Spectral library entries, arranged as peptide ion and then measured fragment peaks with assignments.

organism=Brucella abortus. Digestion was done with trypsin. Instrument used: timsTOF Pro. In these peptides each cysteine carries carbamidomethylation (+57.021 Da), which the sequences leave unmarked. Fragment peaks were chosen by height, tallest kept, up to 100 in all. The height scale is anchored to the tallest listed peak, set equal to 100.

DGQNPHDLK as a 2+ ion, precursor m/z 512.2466
260.199 6 y2
266.073 11
273.122 15 a3
301.108 11
332.136 7
334.307 2
349.307 8
350.145 11 internal PHD
353.106 9
370.140 11
375.221 9 y3
378.180 12
381.919 12
398.132 20 b4-NH3
417.217 13 y7-H2O++
418.146 5
427.726 14
439.780 7
446.220 9 y8-NH3++
454.729 11 y8++
458.201 9
478.144 10
481.235 8
490.730 7
493.167 2
495.256 11 y4-NH3
503.740 20 precursor-NH3++
504.254 9
513.850 12
524.269 6
561.256 8
591.323 6 y5-H2O
594.318 7
601.272 5
604.242 6
609.298 8
609.334 100 y5
609.419 8
612.252 3
612.738 4
629.320 6
647.311 8
660.358 2
662.328 9
663.348 8
689.329 5
706.362 8 y6-NH3
707.331 7
707.356 10
709.337 8
723.375 95 y6
730.239 14
734.348 7
735.297 6
747.268 19 b7-NH3
764.298 27 b7
773.323 11
851.439 18 y7
877.425 9
918.440 6
920.432 5
Estimated confidence: near certain